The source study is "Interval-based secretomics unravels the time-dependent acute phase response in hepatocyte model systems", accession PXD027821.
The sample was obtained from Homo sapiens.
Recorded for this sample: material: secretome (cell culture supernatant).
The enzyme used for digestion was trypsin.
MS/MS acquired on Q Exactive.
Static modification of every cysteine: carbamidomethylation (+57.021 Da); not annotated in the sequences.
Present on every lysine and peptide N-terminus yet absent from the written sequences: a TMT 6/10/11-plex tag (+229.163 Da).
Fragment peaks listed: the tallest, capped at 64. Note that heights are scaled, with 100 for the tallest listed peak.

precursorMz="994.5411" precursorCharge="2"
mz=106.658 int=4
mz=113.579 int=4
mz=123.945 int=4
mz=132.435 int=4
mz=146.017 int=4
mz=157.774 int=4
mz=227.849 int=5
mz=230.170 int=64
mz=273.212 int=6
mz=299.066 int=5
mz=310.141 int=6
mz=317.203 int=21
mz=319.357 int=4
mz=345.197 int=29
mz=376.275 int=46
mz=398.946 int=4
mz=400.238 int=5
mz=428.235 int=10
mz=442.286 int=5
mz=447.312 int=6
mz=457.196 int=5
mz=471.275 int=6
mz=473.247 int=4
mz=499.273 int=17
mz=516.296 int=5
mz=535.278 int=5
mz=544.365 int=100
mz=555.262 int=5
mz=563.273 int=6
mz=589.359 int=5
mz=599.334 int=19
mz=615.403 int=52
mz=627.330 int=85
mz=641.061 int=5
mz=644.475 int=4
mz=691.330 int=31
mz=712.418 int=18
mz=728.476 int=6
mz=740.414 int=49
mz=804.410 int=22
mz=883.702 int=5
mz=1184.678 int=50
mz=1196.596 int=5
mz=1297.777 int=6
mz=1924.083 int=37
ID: DM[Oxidation]AQLPETEIAPAK, near certain, 99%
Modifications: oxidation on M2
Calculated mass: 1987.0702 Da
Error: -1.3 ppm
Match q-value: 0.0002
Protein match: Microtubule-associated protein 4 (MAP4, P27816)
Position in protein: 477-490
Organism: Homo sapiens
Assigned peaks:
y(1)	376.28
y(2)	447.31
y(3)	544.37
y(4)	615.40
y(5)	728.48
y(9)	1184.68
b(1)	345.20
b(3)	563.27
b(4)	691.33
b(5)	804.41
y(7)-17(2+)	471.28
y(12)-17(2+)	740.41
b(2)-64	428.24
b(3)-64	499.27
b(4)-64	627.33
b(9)-64	1196.60
a(1)	317.20
a(3)	535.28
int(PETE)	457.20
intact tag	230.17